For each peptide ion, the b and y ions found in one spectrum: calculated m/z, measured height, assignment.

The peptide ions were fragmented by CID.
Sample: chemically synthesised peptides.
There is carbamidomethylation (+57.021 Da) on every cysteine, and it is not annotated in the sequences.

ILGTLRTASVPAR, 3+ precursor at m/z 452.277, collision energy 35
564.8278; 10000 y11++
227.1754; 1230 b2
621.3699; 1091 y12++
343.2088; 361 y3
413.7609; 349 b8++
529.3093; 322 y5
498.3286; 168 b5
536.3171; 168 y10++
485.7932; 142 y9++
506.8111; 141 b10++
429.2512; 112 y8++
385.2445; 106 b4
327.7185; 64 b6++
284.1969; 45 b3
600.3464; 40 y6
175.1190; 37 y1
654.4297; 36 b6
378.2423; 32 b7++
172.1080; 31 y3++
701.3940; 28 y7
913.5466; 19 b9
351.2007; 14 y7++
221.6423; 14 y4++
246.1561; 10 y2
1012.6149; 8 b10
755.4774; 7 b7
826.5145; 6 b8
265.1583; 5 y5++
857.4952; 4 y8
970.5792; 1 y9

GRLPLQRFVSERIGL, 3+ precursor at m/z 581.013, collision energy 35
707.9119; 10000 y12++
764.4539; 8081 y13++
537.3508; 3372 b5
674.3832; 3083 y6
642.3646; 2207 b11++
920.5200; 1991 y8
411.2589; 1874 b7++
458.3085; 1809 y4
773.4516; 1525 y7
805.4679; 1301 b14++
538.8142; 1056 y9++
665.4093; 1015 b6
659.3855; 837 y11++
534.3273; 668 b9++
602.8435; 667 y10++
214.1299; 651 b2
484.7931; 479 b8++
327.2139; 477 b3
587.3511; 398 y5
189.1234; 322 y2
720.4152; 227 b12++
269.1790; 190 b5++
424.2667; 149 b4
333.2083; 136 b6++
212.6370; 116 b4++
821.5104; 94 b7
294.1792; 66 y5++
302.2074; 64 y3
387.2294; 64 y7++
1076.6211; 12 y9
1283.7219; 11 b11
968.5789; 6 b8
842.5045; 2 y14++

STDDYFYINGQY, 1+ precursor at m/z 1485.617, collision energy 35
1304.5430; 10000 b11
1005.4200; 9673 b8
757.3515; 6260 y6
1119.4629; 4021 b9
892.3359; 3506 b7
1176.4844; 2678 b10
594.2882; 2231 y5
904.4199; 1768 y7
729.2726; 1624 b6
1067.4833; 772 y8
481.2041; 627 y4
1182.5103; 504 y9
1297.5371; 327 y10
582.2042; 273 b5

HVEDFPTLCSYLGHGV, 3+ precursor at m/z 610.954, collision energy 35
732.3675; 10000 y7
369.1881; 2964 y4
733.3427; 2854 y13++
892.3982; 2455 y8
482.2722; 1942 y5
828.8774; 1752 b14++
593.7635; 1519 b10++
550.2475; 1470 b9++
675.2952; 1364 b11++
675.8292; 1364 y12++
628.2725; 1184 b5
645.3355; 1094 y6
602.2950; 931 y11++
503.2448; 840 y9++
826.3730; 832 b7
939.4570; 737 b8
481.2041; 652 b4
470.2322; 597 b8++
413.6901; 397 b7++
312.1666; 287 y3
1005.4822; 211 y9
366.6874; 175 y7++
363.1663; 132 b6++
323.1714; 118 y6++
1099.4877; 107 b9
1349.5830; 73 b11
1106.5299; 72 y10
1350.6511; 58 y12
725.3253; 57 b6
237.1346; 55 b2
1186.5198; 53 b10
175.1077; 27 y2
847.3981; 27 y15++
797.8640; 24 y14++
314.6399; 22 b5++
185.0977; 9 y4++
1203.5826; 8 y11
241.1057; 7 b4++
241.6397; 7 y5++
183.5922; 2 b3++

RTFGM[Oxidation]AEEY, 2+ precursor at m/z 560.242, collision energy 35
938.4036; 10000 b8
469.7055; 7383 b8++
809.3610; 6709 b7
182.0812; 3076 y1
609.2814; 2529 b5
680.3185; 2189 b6
405.1842; 2070 b7++
405.2245; 2070 b3
311.1237; 1478 y2
511.2035; 1076 y4
258.1561; 491 b2
715.2603; 490 y6
862.3287; 461 y7
440.1664; 421 y3
462.2459; 267 b4
340.6629; 178 b6++
658.2389; 113 y5
305.1443; 77 b5++
963.3764; 9 y8

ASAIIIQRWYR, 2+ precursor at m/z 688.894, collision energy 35
680.3627; 10000 y4
1202.6681; 7900 b10
524.2616; 4622 y3
853.5254; 3054 b8
343.1976; 2563 b4
1039.6047; 2305 b9
456.2816; 2006 b5
574.3404; 1741 y8++
609.8589; 1492 y9++
517.7983; 1411 y7++
653.3749; 1377 y10++
921.5054; 1344 y6
1034.5894; 1338 y7
808.4213; 1072 y5
338.1823; 980 y2
230.1135; 941 b3
461.2563; 693 y6++
569.3657; 626 b6
427.2664; 359 b8++
1147.6735; 233 y8
520.3060; 202 b9++
697.4243; 153 b7

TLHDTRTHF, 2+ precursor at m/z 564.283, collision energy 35
457.2174; 10000 y7++
481.7438; 2268 b8++
776.3686; 1639 y6
661.3416; 1605 y5
913.4275; 724 y7
352.1979; 647 b3
513.7594; 645 y8++
303.1452; 278 y2
962.4802; 219 b8
825.4213; 201 b7
724.3737; 170 b6
404.1928; 142 y3
362.6905; 87 b6++
215.1390; 81 b2
166.0863; 63 y1
1026.5116; 29 y8
560.2939; 29 y4

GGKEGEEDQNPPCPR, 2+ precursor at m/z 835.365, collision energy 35
626.3079; 10000 y5
1044.4229; 4409 b10
868.4094; 2227 y7
802.3214; 2007 b8
1298.5430; 1185 y11
740.3508; 1141 y6
1112.4789; 1095 y9
983.4363; 1064 y8
529.2551; 986 y4
778.3439; 760 y13++
1427.5856; 667 y12
930.3799; 641 b9
1398.5591; 450 b13
372.1878; 420 b4
558.2518; 397 b6
687.2944; 396 b7
1141.4756; 381 b11
272.1717; 334 y2
1241.5215; 293 y10
432.2024; 170 y3
429.2092; 125 b5
806.8546; 80 y14++
1238.5284; 74 b12
522.7151; 71 b10++
748.3095; 69 b14++
243.1452; 53 b3
714.2964; 44 y12++
465.6936; 21 b9++
1495.6118; 10 b14
434.7083; 10 y7++
344.1508; 8 b7++
401.6643; 2 b8++

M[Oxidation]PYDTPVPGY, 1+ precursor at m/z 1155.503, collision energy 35
820.3546; 10000 b7
624.2334; 3252 b5
532.2766; 1392 y5
336.1554; 787 y3
974.4288; 739 b9
633.3243; 673 y6
523.1857; 599 b4
911.4146; 443 y8
408.1588; 253 b3
748.3512; 241 y7
917.4073; 187 b8
721.2861; 176 b6
1008.4673; 128 y9
435.2238; 43 y4

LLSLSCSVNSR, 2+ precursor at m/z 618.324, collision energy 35
1009.4731; 10000 y9
809.3571; 8892 y7
722.3250; 4224 y6
562.2944; 3242 y5
761.3862; 3000 b7
505.2402; 2954 y9++
376.1939; 2949 y3
227.1754; 2063 b2
922.4411; 1917 y8
314.2074; 1578 b3
561.7822; 1458 y10++
262.1510; 1113 y2
514.3235; 960 b5
475.2623; 901 y4
674.3542; 875 b6
427.2915; 814 b4
860.4546; 710 b8
1061.5295; 707 b10
974.4976; 615 b9
405.1822; 612 y7++
461.7242; 591 y8++
1122.5571; 184 y10
175.1190; 113 y1

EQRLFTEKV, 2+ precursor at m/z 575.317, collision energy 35
904.4523; 10000 b7
510.7955; 8555 y8++
516.7773; 4761 b8++
775.4097; 3496 b6
674.3621; 3271 b5
246.1812; 2246 y2
476.2715; 1783 y4
527.2936; 1219 b4
414.2096; 861 b3
452.7298; 695 b7++
623.3399; 667 y5
258.1085; 638 b2
375.2238; 618 y3
1032.5472; 560 b8
736.4240; 537 y6
892.5251; 401 y7
446.7662; 192 y7++
312.1736; 57 y5++
388.2085; 34 b6++
1020.5837; 11 y8

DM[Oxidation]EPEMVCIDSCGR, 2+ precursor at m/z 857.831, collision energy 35
867.3447; 10000 y7
1323.4901; 8042 b11
1323.5490; 8042 y11
848.3165; 7959 b7
594.2300; 4517 y5
966.4131; 4094 y8
662.2781; 3281 y11++
479.2031; 2539 y4
1121.4312; 2385 b9
749.2480; 2225 b6
392.1122; 2091 b3
392.1711; 2091 y3
707.3141; 1725 y6
1097.4536; 1653 y9
726.7994; 1344 y12++
1236.4581; 1163 b10
1008.3471; 1083 b8
1452.5916; 698 y12
263.0696; 640 b2
618.2076; 625 b5
800.3171; 576 y13++
1226.4962; 350 y10
1483.5208; 344 b12
613.7518; 162 y10++
489.1650; 125 b4
1540.5422; 125 b13
434.1760; 15 y7++